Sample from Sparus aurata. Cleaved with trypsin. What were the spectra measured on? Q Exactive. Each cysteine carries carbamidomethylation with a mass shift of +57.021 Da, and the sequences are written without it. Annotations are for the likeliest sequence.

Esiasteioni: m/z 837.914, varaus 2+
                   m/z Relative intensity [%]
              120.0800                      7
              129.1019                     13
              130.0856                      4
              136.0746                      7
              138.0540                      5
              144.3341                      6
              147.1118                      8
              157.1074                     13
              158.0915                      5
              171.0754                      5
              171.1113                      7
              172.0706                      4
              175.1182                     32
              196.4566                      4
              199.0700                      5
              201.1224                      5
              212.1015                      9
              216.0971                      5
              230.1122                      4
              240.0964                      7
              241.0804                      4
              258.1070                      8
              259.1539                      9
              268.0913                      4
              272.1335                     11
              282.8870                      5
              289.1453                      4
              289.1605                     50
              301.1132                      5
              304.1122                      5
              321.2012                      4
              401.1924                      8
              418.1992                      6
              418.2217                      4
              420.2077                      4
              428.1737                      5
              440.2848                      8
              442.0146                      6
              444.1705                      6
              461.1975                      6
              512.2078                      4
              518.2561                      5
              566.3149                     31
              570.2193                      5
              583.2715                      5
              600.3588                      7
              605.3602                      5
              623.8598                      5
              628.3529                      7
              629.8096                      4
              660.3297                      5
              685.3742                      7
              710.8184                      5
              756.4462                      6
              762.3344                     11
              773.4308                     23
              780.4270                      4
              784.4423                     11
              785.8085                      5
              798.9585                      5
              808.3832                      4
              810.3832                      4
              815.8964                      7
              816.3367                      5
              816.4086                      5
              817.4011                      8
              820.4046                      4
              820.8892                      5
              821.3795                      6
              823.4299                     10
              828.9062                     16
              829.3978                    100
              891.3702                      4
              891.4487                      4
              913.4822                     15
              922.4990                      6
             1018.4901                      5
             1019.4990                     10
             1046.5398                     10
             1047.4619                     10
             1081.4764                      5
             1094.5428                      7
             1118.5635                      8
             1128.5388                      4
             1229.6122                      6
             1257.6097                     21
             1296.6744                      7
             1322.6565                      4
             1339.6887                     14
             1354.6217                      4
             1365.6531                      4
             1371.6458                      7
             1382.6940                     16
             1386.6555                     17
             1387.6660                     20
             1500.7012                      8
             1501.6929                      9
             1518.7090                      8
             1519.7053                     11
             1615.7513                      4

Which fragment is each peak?
120.0800 (imm(F)); 157.1074 (y1-H2O); 158.0915 (y1-NH3); 171.1113 (internal IG); 175.1182 (y1); 212.1015 (internal NP); 216.0971 (internal NT); 272.1335 (y2-NH3); 289.1605 (y2); 401.1924 (b3-NH3); 418.1992 (y3); 418.2217 (b3); 600.3588 (a5); 628.3529 (b5); 685.3742 (b6); 756.4462 (a7); 762.3344 (y6); 784.4423 (b7); 828.9062 (precursor-H2O++); 829.3978 (precursor-NH3++); 891.3702 (y7); 913.4822 (b8); 1047.4619 (y9); 1229.6122 (a11); 1257.6097 (b11); 1354.6217 (y12-NH3); 1371.6458 (y12); 1386.6555 (b12); 1387.6660 (b12 13C); 1500.7012 (b13); 1501.6929 (y13-NH3); 1518.7090 (y13); 1519.7053 (y13 13C)

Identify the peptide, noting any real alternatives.
RFNPIGVENTEENR
Estimated probability: 0.99
Alternative assignments: none

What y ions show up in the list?
y1, y2, y3, y6, y7, y9, y12 and y13.